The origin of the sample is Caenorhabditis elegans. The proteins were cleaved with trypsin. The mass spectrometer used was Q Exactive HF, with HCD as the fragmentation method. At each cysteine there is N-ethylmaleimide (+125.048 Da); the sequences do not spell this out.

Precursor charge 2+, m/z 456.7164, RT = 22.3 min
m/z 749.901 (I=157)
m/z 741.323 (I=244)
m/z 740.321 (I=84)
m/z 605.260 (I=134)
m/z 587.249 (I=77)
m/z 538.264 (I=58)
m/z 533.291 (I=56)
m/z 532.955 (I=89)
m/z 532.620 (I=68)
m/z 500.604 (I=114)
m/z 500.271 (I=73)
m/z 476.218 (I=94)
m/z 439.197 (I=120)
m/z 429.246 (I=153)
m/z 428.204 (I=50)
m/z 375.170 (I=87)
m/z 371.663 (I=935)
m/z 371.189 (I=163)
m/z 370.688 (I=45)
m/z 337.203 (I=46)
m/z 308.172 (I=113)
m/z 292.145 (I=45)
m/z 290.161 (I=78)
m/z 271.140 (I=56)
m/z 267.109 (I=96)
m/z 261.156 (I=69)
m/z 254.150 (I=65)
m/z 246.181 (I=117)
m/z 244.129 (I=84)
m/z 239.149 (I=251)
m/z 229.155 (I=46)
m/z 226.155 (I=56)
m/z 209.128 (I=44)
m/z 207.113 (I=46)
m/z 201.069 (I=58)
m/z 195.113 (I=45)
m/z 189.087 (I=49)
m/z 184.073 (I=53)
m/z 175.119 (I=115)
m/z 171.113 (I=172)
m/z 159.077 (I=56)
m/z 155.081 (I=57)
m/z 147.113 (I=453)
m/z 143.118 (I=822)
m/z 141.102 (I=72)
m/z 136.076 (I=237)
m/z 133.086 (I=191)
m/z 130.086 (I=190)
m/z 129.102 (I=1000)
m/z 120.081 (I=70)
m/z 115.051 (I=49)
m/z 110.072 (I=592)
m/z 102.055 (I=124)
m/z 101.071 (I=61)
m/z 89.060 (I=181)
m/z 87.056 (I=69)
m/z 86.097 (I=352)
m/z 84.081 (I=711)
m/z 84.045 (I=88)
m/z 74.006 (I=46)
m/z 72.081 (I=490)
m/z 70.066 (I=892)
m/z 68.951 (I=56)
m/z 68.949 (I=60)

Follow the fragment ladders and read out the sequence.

For precursor m/z 456.7164 and charge 2+: neutral mass 911.418 Da.

Here is the y series, read from the C-terminus and starting from water plus a proton (19.018):
y1 147.113: +128.095 = K
y2 375.170: +228.057 = C(+125.05)
y3 476.218: +101.048 = T
y4 605.260: +129.042 = E
MH+ - last y ion: 307.17 = a gap (residues unknown)

b ions in order from the N-terminus, measured from a proton (1.007):
b2 171.113: +170.106 = a gap (could be A + V, or G + L/I, in either order)
b3 308.172: +137.059 = H
b5 538.264: +230.092 = a gap (could be E + T, or M + V, in either order)
From the last b ion to the whole peptide (MH+ - H2O): 356.15 = a gap (could be C(+125.05) + K, in either order)

Result: <gap 170.106>HETCK, incomplete where a mass is shown.

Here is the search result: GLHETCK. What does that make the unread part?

170.106 = GL (calculated 170.106)
The whole peptide comes to 911.417 Da, against 911.418 measured.

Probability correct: 98%
Fragment matches: 147.11 is y1; 375.17 is y2; 476.22 is y3; 605.26 is y4; 371.66 is y5^2; 428.20 is y6^2; 171.11 is b2; 308.17 is b3; 538.26 is b5; 129.10 is y1-H2O; 130.09 is y1-NH3; 587.25 is y4-H2O; 290.16 is b3-H2O; 143.12 is a2; 84.05 is immonium E-H2O; 84.08 is immonium K-NH3; 86.10 is immonium L/I; 102.06 is immonium E; 110.07 is immonium H